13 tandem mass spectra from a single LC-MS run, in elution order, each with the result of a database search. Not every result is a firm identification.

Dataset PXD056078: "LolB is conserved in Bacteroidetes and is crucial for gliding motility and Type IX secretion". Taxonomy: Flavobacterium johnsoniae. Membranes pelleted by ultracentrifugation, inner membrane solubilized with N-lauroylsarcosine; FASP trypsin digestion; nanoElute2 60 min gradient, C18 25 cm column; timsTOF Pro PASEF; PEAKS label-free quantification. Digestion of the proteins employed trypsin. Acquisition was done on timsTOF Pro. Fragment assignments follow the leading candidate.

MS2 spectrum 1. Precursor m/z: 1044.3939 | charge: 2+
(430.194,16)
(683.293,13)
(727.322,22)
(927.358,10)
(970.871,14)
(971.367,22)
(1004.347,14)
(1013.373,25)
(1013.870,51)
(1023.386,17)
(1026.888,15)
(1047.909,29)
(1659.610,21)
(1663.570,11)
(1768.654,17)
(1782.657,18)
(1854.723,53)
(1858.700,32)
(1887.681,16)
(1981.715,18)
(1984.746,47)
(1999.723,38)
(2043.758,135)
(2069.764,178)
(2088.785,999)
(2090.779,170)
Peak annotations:
* 1782.66 = b18
* 1887.68 = y19
* 430.19 = b5
Likeliest peptide: AEGTAPEAPAAESESTTEASE, carrying an iron(III) ion in place of three protons (+52.911 Da) at an undetermined site
Match confidence: 40%
Other possibilities: none

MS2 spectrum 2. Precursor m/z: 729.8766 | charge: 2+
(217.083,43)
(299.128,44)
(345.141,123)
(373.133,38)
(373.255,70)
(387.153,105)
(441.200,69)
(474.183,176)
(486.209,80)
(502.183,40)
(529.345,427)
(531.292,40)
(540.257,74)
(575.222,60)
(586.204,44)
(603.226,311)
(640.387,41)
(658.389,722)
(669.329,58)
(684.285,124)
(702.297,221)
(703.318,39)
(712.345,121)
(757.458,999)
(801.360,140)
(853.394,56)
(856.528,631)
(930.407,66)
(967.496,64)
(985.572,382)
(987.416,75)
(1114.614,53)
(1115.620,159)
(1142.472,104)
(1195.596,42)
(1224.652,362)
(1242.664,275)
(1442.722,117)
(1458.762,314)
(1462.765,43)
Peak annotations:
* 757.46 = y7
* 658.39 = y6
* 856.53 = y8
* 529.35 = y5
* 985.57 = y9
* 1224.65 = y11-H2O
* 603.23 = b5
* 1242.66 = y11
* 702.30 = b6
* 474.18 = b4
* 801.36 = b7
* 684.29 = b6-H2O
* 345.14 = b3
* 387.15 = internal QEE
* 987.42 = b9
* 373.26 = y3
* 930.41 = b8
* 1114.61 = y10
* 586.20 = b5-NH3
* 217.08 = b2
* 640.39 = y6-H2O
* 373.13 = internal DQE
Likeliest peptide: TDQEEVVEGVVVR
Match confidence: 99%
Other possibilities: none
Modifications: none
Chemical formula: C61H103N17O24
Theoretical neutral mass: 1457.7362 Da
Error: +1.7 ppm
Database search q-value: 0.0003

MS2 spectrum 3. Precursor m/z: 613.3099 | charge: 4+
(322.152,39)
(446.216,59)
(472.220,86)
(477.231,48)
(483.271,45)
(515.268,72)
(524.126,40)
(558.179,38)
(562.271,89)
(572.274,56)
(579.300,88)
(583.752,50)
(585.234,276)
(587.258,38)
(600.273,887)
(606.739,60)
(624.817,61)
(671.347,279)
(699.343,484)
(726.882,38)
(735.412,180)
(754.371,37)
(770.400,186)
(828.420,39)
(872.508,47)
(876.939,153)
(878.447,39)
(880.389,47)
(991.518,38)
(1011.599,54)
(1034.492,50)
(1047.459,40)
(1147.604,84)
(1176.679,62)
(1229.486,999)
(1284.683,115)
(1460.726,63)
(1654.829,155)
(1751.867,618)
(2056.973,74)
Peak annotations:
* 600.27 = b6
* 1751.87 = y16
* 699.34 = b7
* 671.35 = a7
* 770.40 = y14²⁺
* 1654.83 = y15
* 1284.68 = y11
* 472.22 = b4
* 1147.60 = y10
* 572.27 = a6
* 872.51 = y8
* 322.15 = internal PSH
Likeliest peptide: REDAAGVPDAPSHFQHTAGLVFK
Match confidence: 90%
Other possibilities: none
Modifications: none
Chemical formula: C109H164N32O33
Theoretical neutral mass: 2449.2139 Da
Error: -1.4 ppm
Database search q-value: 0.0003

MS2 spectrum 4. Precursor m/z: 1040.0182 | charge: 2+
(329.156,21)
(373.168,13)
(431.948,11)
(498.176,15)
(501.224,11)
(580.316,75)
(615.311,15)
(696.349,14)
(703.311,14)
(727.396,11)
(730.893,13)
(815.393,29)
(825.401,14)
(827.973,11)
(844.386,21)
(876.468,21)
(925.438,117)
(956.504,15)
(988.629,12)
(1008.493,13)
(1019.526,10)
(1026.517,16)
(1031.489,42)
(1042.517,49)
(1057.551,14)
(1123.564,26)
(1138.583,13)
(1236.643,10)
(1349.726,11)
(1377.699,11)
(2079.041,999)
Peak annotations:
* 925.44 = y8
* 580.32 = y5
* 1031.49 = prec-NH3²⁺
* 1123.56 = y10
* 498.18 = b5-NH3
* 730.89 = y13-NH3²⁺
* 1349.73 = y12
* 1236.64 = y11
Likeliest peptide: NDVADSQILVVTEN(+0.98)GYGKR
Match confidence: 85%
Other possibilities: none
Modifications: deamidation on N14
Chemical formula: C88H143N25O33
Theoretical neutral mass: 2078.0280 Da
Error: -3.0 ppm
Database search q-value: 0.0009

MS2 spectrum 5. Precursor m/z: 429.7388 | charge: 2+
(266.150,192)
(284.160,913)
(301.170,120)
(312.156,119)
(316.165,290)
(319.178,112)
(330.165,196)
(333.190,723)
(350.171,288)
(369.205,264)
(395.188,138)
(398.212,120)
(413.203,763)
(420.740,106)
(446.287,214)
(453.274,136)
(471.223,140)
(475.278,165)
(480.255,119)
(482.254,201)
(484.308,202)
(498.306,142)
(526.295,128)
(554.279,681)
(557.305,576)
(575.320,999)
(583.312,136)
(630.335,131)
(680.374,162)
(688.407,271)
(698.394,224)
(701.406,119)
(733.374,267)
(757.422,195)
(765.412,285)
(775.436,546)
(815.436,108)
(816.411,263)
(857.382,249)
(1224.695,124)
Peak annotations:
* 575.32 = y4
* 284.16 = b3
* 413.20 = b4
* 333.19 = y2
* 557.31 = y4-H2O
* 775.44 = y6
* 316.17 = y2-NH3
* 688.41 = y5
* 330.17 = internal SLE
* 757.42 = y6-H2O
* 266.15 = b3-H2O
* 395.19 = b4-H2O
* 526.30 = b5
* 312.16 = internal SLE-H2O
* 420.74 = prec-H2O²⁺
Likeliest peptide: T(-18.01)SLEIWK
Match confidence: 85%
Other possibilities: TS(-18.01)LEIWK (confidence 5%)
Too few site-determining ions to place the modification firmly.
Modifications: dehydration on T1
Chemical formula: C41H63N9O11
Theoretical neutral mass: 857.4647 Da
Error: -1.9 ppm
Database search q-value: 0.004

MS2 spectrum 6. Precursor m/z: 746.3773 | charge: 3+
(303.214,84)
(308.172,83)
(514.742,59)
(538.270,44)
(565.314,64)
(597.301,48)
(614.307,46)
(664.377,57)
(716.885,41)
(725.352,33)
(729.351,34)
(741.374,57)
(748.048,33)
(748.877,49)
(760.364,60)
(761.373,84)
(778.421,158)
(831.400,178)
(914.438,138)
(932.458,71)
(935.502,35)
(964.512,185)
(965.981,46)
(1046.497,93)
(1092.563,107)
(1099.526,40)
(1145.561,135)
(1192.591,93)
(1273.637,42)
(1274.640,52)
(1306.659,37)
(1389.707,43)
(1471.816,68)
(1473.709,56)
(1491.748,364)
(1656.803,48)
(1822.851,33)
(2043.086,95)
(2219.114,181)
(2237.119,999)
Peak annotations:
* 2237.12 = prec
* 964.51 = y7
* 831.40 = b7
* 778.42 = y6
* 914.44 = b8-H2O
* 1145.56 = b10
* 1092.56 = y8
* 1046.50 = b9
* 303.21 = y2
* 308.17 = b2
* 932.46 = b8
* 565.31 = y4
* 760.36 = b6
* 514.74 = b9-H2O²⁺
* 664.38 = y5
* 1274.64 = b11+i
* 597.30 = b5
* 538.27 = y8-NH3²⁺
* 1389.71 = y11-NH3
* 1273.64 = b11
Likeliest peptide: H(+57.02)LTSTYATNVQWNVFDKR
Match confidence: 65%
Other possibilities: (+57.02)-HLTSTYATNVQWNVFDKR (confidence 10%)
Too few site-determining ions to place the modification firmly.

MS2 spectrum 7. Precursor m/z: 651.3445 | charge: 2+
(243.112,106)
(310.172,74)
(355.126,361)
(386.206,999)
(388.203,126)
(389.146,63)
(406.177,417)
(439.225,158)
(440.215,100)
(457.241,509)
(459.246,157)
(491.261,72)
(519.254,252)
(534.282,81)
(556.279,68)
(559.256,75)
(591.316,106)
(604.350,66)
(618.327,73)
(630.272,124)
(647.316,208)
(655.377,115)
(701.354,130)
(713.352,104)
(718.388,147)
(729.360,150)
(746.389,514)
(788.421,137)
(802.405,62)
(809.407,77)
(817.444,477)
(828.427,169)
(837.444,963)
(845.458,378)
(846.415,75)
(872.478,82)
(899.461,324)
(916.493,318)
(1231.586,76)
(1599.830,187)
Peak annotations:
* 386.21 = y4
* 746.39 = b6
* 457.24 = y5
* 406.18 = b3
* 845.46 = b7
* 899.46 = b8-NH3
* 916.49 = b8
* 519.25 = b4
* 647.32 = b5
* 828.43 = b7-NH3
* 729.36 = b6-NH3
* 718.39 = a6
* 655.38 = y7
* 243.11 = b2
* 440.22 = y5-NH3
* 491.26 = a4
* 389.15 = b3-NH3
Likeliest peptide: NQYLQVVAPVGN
Match confidence: 99%
Other possibilities: none
Modifications: none
Chemical formula: C58H92N16O18
Theoretical neutral mass: 1300.6776 Da
Error: -2.4 ppm
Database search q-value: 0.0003

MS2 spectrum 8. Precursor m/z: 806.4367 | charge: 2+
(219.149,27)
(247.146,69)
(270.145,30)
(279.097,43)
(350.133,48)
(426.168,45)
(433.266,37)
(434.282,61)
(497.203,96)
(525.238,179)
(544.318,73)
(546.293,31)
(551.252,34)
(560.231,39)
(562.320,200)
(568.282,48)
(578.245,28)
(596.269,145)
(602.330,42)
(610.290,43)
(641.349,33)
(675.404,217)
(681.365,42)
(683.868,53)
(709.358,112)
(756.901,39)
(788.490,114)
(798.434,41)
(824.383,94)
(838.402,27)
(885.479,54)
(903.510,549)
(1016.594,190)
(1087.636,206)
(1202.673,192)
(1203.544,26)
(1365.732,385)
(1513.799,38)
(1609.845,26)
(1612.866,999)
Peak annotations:
* 903.51 = y7
* 1365.73 = y11
* 675.40 = y5
* 1087.64 = y9
* 562.32 = y4
* 1202.67 = y10
* 1016.59 = y8
* 525.24 = b4
* 596.27 = b5
* 788.49 = y6
* 709.36 = b6
* 497.20 = internal FYDA
* 824.38 = b7
* 544.32 = y9²⁺
* 247.15 = b2
* 350.13 = internal YDA
* 426.17 = internal FYD
* 279.10 = internal YD
* 681.37 = a6
* 756.90 = y12²⁺
* 219.15 = a2
Likeliest peptide: VFYDAIDIIETK(+57.02)K
Match confidence: 60%
Other possibilities: VFYDAIDIIE(+57.02)TKK (confidence 5%); VFYDAIDIIETKK(+57.02) (confidence 5%)
Too few site-determining ions to place the modification firmly.

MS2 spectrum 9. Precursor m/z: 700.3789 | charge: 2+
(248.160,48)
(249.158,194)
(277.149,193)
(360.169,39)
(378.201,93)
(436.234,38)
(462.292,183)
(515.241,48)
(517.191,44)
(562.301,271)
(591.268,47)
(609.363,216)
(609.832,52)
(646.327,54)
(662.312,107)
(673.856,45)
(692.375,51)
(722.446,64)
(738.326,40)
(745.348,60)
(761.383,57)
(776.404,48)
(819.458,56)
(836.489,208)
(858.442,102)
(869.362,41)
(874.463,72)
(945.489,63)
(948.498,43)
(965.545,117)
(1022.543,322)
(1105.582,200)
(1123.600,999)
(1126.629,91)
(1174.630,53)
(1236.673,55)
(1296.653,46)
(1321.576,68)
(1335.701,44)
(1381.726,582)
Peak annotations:
* 1123.60 = y10
* 1022.54 = y9
* 562.30 = y10²⁺
* 609.36 = y5
* 836.49 = y7
* 1105.58 = y10-H2O
* 249.16 = a2
* 462.29 = y4
* 965.55 = y8
* 378.20 = b3
* 722.45 = y6
* 819.46 = y7-NH3
* 1236.67 = y11
* 609.83 = y11-H2O²⁺
* 248.16 = y2
* 948.50 = y8-NH3
Likeliest peptide: YLTGENLFTITK
Match confidence: 99%
Other possibilities: none
Modifications: none
Chemical formula: C65H102N14O20
Theoretical neutral mass: 1398.7395 Da
Error: +2.7 ppm
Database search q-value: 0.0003

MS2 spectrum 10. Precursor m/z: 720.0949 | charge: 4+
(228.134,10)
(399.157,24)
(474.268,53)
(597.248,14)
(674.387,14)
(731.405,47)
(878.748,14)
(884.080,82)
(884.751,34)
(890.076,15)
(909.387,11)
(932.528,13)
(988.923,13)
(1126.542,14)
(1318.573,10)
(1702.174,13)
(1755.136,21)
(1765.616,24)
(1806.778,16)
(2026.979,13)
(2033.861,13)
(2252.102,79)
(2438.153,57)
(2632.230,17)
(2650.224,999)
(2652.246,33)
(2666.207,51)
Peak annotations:
* 2650.22 = y27
* 2252.10 = y23
* 2438.15 = y25
* 474.27 = y4
* 731.41 = y7
* 2632.23 = y27-H2O
* 674.39 = y6
* 1126.54 = y23²⁺
* 2033.86 = b21
* 228.13 = b2
Likeliest peptide: NIPDADPESGLGSNVGSQGLSIGSLPTTR with a calcium ion in place of two protons (+37.947 Da); the site is not settled
Match confidence: 40%
Other possibilities: none

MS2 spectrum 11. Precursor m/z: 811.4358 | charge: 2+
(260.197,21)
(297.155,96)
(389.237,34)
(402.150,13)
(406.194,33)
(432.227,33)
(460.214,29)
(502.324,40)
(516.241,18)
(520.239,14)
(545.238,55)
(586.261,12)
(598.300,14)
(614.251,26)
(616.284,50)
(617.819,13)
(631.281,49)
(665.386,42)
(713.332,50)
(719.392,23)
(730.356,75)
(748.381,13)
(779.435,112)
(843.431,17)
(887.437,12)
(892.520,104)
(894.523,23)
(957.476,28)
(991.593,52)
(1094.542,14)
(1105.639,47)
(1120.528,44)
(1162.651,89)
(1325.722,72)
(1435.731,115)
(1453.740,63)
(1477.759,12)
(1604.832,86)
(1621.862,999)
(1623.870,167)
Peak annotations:
* 1621.86 = prec
* 1435.73 = y12-H2O
* 779.44 = y6
* 892.52 = y7
* 297.16 = b3
* 1162.65 = y10
* 730.36 = b7
* 1325.72 = y11
* 1453.74 = y12
* 991.59 = y8
* 713.33 = b7-NH3
* 631.28 = b6
* 1105.64 = y9
* 1120.53 = b10
* 665.39 = y5
* 502.32 = y4
* 389.24 = y3
* 406.19 = internal YLE
* 432.23 = a4
* 460.21 = b4
* 957.48 = b9
* 614.25 = b6-NH3
* 260.20 = y2
* 843.43 = b8
* 520.24 = internal NYLE
Likeliest peptide: PAQYGNVINYLEIK
Match confidence: 99%
Other possibilities: none
Modifications: none
Chemical formula: C75H116N18O22
Theoretical neutral mass: 1620.8512 Da
Error: +3.6 ppm
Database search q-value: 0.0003

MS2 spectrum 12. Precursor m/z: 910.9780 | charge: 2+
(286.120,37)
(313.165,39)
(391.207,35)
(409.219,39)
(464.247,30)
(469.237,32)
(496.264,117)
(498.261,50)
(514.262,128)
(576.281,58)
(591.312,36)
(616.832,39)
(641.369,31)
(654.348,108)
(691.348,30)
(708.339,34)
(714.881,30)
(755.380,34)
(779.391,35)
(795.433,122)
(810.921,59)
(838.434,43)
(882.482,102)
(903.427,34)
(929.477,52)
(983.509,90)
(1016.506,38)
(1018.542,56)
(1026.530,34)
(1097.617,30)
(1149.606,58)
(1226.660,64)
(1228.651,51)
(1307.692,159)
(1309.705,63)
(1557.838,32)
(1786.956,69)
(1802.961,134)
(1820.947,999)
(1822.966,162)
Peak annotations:
* 1820.95 = prec
* 1307.69 = y12
* 514.26 = b6
* 795.43 = y7
* 654.35 = y12²⁺
* 882.48 = y8
* 983.51 = y9
* 498.26 = y4
* 838.43 = b9
* 708.34 = b8-NH3
* 1026.53 = b11
Likeliest peptide: ALAGSNPNLTSPLSFGFK
Match confidence: 60%
Other possibilities: none

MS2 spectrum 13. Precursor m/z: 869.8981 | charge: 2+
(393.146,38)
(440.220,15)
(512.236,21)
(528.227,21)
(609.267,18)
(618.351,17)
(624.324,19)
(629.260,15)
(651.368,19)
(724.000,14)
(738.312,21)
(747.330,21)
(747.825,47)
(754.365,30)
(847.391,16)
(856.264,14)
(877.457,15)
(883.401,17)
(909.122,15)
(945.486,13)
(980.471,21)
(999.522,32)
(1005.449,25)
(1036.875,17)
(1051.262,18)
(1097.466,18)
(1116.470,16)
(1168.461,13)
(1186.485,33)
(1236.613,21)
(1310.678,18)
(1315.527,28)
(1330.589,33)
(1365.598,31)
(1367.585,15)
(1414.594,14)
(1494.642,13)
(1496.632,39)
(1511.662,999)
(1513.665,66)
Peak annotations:
* 1511.66 = y13
* 1186.49 = y10
* 1315.53 = y11
* 512.24 = internal PVEAD
* 624.32 = b6
* 629.26 = y5
* 1414.59 = y12
* 1168.46 = y10-H2O
* 1494.64 = y13-NH3
Likeliest peptide: NIPVEADEIETLMNE and a sodium ion in place of a proton (+21.982 Da), position not fixed by the fragments
Match confidence: 40%
Other possibilities: none